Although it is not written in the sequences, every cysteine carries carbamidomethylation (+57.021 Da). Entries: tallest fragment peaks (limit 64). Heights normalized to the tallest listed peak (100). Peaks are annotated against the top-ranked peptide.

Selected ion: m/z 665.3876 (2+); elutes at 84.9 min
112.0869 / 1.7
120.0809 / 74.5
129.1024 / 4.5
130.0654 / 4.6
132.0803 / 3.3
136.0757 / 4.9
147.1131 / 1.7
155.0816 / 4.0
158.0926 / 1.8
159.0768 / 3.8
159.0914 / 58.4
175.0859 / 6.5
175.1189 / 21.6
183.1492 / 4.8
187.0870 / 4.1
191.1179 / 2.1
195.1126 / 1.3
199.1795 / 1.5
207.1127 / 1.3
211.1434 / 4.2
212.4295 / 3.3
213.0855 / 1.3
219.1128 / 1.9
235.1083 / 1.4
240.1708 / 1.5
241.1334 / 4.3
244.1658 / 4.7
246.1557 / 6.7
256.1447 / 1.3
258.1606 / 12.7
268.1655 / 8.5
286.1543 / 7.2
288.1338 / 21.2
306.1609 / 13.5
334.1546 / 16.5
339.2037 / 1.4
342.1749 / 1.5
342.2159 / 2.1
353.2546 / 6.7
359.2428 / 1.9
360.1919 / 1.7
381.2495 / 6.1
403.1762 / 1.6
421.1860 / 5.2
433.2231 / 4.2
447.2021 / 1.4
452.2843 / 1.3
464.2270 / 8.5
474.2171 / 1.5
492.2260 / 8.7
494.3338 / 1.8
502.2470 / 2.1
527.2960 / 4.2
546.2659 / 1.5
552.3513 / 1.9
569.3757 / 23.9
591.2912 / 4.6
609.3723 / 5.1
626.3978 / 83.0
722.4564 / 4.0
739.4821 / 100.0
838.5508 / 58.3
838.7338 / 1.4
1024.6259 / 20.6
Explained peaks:
739.4821  y7
626.3978  y6
120.0809  imm(F)
159.0914  imm(W)
838.5508  y8
569.3757  y5
175.1189  y1
288.1338  b3-H2O
1024.6259  y9
334.1546  int. FW
306.1609  int. FW-CO
258.1606  int. WV-CO
492.2260  b4
464.2270  a4
268.1655  int. LGP
286.1543  int. WV
246.1557  y2
381.2495  int. LGPL
421.1860  int. SFW
609.3723  y6-NH3
183.1492  int. PL-CO
591.2912  b5
433.2231  int. FWV
211.1434  int. PL
722.4564  y7-NH3
155.0816  int. GP
159.0768  b2
342.2159  y3-NH3
359.2428  y3
552.3513  y5-NH3
158.0926  y1-NH3
112.0869  imm(R-NH3)
403.1762  int. SFW-H2O
474.2171  b4-H2O
235.1083  int. SF
207.1127  int. SF-CO
Suggested sequence: ASFWVLGPLIAR (99%)
Modified residues: none
Formula: C65H100N16O14
Monoisotopic mass: 1328.7605 Da
Bond coverage: 9 of 11
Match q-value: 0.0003
Protein match: UDP-N-acetylglucosamine 1-carboxyvinyltransferase (murA, N0B7X7)
Precursor neutral mass: 1328.761 Da
Order taken from the database: A1-S2, P8-L9

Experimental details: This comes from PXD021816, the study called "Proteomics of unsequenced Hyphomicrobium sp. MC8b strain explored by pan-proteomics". The biological material was derived from Hyphomicrobium sp. MC8b. Sample conditions: strain: MC8b; material: cells; medium: mineral minimal medium; time: exponential phase; genome: PRJEB40967. Digestion enzyme: trypsin. The mass spectrometer used for acquisition was Q Exactive HF.